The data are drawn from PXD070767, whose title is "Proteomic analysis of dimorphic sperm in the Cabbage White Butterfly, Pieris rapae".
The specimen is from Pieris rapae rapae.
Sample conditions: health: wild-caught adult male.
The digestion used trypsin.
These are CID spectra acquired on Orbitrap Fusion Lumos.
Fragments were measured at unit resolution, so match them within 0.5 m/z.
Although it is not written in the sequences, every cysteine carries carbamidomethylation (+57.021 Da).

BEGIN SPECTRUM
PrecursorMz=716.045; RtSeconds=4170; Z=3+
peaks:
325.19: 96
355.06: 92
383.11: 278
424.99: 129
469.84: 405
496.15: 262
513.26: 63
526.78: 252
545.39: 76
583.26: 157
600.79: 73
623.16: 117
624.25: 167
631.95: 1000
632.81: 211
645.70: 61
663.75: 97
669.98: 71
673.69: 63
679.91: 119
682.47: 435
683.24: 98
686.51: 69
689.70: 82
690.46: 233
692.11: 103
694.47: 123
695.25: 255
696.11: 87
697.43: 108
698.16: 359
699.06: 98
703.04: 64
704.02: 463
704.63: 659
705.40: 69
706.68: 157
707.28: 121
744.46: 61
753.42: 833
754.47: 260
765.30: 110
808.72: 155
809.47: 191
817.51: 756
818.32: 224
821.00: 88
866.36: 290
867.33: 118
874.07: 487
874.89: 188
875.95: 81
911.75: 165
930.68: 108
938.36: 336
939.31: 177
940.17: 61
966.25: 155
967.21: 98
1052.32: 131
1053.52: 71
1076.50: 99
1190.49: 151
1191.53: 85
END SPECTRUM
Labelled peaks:
y11^2: 631.95
y14^2: 753.42
y15^2: 817.51
y16^2: 874.07
y12^2: 682.47
y8^2: 469.84
y8: 938.36
y9^2: 526.78
y8 13C: 939.31
b6-NH3: 624.25
y10^2 or y16^3: 583.26
y18^2: 966.25
y9: 1052.32
b7-H2O: 694.47
y17^2: 930.68
y15^3: 545.39
y9 13C: 1053.52
b5: 513.26
y14-H2O^2: 744.46
Putative IDs:
1) QSALLQAATPINPSDDVIHR	99%
PTMs: none | Formula: C92H152N28O31 | From protein: Uncharacterized protein (PIBRA_LOCUS13192, A0A9P0XIB8) | Order taken from the database: Q1-S2, P10-I11, P13-R20